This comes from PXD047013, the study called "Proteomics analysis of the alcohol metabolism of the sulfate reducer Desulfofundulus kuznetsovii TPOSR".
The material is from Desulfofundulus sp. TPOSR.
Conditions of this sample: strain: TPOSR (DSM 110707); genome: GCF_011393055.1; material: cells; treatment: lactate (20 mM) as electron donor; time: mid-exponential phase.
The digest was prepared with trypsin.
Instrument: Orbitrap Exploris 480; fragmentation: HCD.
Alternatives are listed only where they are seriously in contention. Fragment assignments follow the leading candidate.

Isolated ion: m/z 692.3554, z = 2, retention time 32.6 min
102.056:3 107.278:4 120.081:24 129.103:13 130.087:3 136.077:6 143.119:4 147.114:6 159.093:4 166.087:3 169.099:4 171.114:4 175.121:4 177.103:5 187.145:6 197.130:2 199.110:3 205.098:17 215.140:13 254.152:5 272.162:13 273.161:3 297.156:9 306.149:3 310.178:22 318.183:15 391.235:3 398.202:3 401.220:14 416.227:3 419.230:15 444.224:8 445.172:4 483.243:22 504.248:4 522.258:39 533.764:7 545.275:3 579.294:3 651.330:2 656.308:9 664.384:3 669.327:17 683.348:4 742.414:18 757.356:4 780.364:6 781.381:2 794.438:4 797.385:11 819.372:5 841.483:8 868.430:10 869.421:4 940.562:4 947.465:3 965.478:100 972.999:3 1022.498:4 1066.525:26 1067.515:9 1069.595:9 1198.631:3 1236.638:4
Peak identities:
147.114 y1 +K
310.178 y2 +Y
522.258 y4 +PD
669.327 y5 +F
797.385 y6 +Q
868.430 y7 +A
965.478 y8 +P
483.243 y8 2+
1066.525 y9 +T
533.764 y9 2+
1236.638 y11 +GI
205.098 b2 +FG
318.183 b3 +I
419.230 b4 +T
129.103 y1-H2O
130.087 y1-NH3
504.248 y4-H2O
780.364 y6-NH3
947.465 y8-H2O
401.220 b4-H2O
177.103 a2
391.235 a4
683.348 precursor-H2O 2+
143.119 internal GI-CO
169.099 internal PA
171.114 internal GI
187.145 internal IT-CO
197.130 internal IT-H2O
199.110 internal TP
215.140 internal IT
254.152 internal GIT-H2O
272.162 internal GIT
297.156 internal PAQ
444.224 internal PAQF
656.308 internal PAQFPD
120.081 F immonium
136.077 Y immonium
Possible sequences:
1) FGITPAQFPDYK: high, 99%
Modifications: none; Chemical formula: C67H94N14O18; Calculated monoisotopic mass: 1382.6871 Da; Error: +6.6 ppm; Share of listed intensity explained: 79%; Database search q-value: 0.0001; Protein: DNA polymerase I (polA, A0A1M6FAG6); Location: 170-181; Measured neutral mass: 1382.696 Da; Stretches of unproven order: P9-D10